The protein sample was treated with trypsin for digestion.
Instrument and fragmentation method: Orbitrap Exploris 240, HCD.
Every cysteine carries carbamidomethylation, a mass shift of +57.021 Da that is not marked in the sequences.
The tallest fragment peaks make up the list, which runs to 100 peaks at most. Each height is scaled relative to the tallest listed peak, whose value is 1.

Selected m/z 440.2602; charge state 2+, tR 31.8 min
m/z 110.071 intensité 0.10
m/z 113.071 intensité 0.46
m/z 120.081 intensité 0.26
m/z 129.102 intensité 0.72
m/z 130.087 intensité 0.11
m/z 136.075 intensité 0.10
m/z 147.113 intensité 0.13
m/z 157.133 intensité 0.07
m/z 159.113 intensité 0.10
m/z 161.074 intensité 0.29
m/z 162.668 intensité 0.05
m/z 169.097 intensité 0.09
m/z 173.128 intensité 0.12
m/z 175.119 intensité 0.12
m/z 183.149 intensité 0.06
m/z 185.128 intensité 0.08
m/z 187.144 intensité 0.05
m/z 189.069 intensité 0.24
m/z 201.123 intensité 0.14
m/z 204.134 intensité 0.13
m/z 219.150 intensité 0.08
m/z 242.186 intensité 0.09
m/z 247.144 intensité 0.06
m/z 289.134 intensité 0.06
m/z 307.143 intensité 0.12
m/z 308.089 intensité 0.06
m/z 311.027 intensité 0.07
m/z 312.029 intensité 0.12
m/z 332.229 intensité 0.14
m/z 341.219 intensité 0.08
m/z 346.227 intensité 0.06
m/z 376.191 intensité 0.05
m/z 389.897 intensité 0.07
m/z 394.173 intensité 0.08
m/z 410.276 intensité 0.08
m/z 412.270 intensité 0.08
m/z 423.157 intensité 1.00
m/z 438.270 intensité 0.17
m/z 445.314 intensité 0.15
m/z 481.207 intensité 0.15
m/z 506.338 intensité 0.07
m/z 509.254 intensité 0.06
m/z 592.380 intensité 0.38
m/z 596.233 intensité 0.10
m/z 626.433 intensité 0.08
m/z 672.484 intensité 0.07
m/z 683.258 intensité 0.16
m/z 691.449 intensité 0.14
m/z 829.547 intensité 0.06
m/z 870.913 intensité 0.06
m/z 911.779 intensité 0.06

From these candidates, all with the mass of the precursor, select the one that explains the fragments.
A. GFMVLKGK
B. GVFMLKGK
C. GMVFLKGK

C, sequence GMVFLKGK.

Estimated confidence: firm
What each peak is:
147.11,y1
204.13,y2
332.23,y3
445.31,y4
592.38,y5
691.45,y6
346.23,y6^2+
189.07,b2
129.10,y1-H2O
130.09,y1-NH3
161.07,a2
120.08,F immonium